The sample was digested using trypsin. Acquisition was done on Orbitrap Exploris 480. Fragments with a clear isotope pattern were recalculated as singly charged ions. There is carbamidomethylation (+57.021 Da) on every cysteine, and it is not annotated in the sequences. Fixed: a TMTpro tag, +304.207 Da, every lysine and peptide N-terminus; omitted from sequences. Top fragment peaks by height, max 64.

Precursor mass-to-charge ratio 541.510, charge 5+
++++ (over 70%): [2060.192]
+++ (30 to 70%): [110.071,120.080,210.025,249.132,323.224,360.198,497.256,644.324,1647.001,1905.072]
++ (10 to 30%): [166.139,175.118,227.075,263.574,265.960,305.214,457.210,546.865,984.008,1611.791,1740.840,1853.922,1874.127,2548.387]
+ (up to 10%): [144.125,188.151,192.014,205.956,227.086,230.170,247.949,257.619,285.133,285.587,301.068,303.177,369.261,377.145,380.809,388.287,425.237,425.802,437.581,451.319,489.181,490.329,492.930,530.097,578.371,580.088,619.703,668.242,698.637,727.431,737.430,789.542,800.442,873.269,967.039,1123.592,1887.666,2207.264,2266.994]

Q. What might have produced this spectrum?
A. {"KIIEVSRPDLNADFHGQR": "high, 99%"}

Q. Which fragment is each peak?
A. H immonium 110.071, F immonium 120.080, y1 175.118, y4^2+ 249.132, int FH 285.133, y2 303.177, cleaved tag 305.214, y3 360.198, b1^2+ 369.261, b2^2+ 425.802, y4 497.256, b4^2+ 546.865, y5 644.324, y17^2+ 984.008, y14 1611.791, b9 1647.001, y15 1740.840, y16 1853.922, b11 1874.127, b13 2060.192, b14 2207.264

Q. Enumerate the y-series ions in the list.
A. y1, y2, y3, y4, y5, y14, y15, y16 and y17.

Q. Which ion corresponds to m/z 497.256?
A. m/z 497.256 is y4: the last 4 residues (HGQR), charge 1+.

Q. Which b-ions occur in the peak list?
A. b1, b2, b4, b9, b11, b13 and b14.